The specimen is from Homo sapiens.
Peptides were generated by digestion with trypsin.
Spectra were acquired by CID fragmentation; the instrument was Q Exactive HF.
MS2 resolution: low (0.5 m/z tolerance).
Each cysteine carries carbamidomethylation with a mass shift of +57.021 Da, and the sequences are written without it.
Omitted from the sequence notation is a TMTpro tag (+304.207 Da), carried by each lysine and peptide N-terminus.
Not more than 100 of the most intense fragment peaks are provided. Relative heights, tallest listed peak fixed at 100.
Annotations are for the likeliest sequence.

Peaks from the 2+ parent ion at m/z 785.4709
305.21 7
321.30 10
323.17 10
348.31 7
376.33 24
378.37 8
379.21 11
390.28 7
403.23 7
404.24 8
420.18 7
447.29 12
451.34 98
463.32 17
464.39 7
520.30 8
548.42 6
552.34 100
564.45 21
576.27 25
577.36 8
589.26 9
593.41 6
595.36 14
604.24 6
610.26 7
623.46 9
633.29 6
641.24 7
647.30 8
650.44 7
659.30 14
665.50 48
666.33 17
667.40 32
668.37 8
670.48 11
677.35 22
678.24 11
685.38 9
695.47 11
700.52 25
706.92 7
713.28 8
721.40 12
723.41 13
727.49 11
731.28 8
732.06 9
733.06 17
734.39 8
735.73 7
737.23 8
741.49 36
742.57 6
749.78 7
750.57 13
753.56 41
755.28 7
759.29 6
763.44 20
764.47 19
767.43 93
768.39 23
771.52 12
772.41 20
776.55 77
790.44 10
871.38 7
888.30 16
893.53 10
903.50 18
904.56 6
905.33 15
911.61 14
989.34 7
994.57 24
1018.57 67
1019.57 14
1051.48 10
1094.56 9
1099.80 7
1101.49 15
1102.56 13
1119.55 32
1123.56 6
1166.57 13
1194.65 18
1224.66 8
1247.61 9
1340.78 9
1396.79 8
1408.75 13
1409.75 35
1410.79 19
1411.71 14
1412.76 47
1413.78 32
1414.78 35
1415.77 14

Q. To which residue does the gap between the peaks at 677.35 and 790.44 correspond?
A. A residue mass of 113.08, that of leucine or isoleucine (L/I), matches the observed gap of 113.09.

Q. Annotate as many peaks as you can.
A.
y(1) 451.34
y(2) 552.34
y(3) 667.40
y(5) 893.53
y(6) 994.57
y(7) 1123.56
y(8) 1194.65
b(1) 376.33
b(2) 447.29
b(3) 576.27
b(4) 677.35
b(5) 790.44
b(6) 903.50
b(7) 1018.57
b(8) 1119.55
y(3)-NH3 650.44
y(4)-NH3 763.44
b(4)-H2O 659.30
b(5)-H2O 772.41
b(8)-H2O 1101.49
a(1) 348.31
a(3) 548.42
precursor-H2O++ 776.55
b(3) iso1 577.36
y(3) iso1 668.37
b(4) iso1 678.24
b(6) iso1 904.56
b(7) iso1 1019.57
b(8)-H2O iso1 1102.56

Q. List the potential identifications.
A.
* AAETIIDTK: 0.99

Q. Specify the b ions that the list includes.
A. b1, b2, b3, b4, b5, b6, b7 and b8.

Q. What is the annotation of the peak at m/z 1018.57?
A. What appears at m/z 1018.57 is b(7), namely the first 7 residues (AAETIID), charge 1+.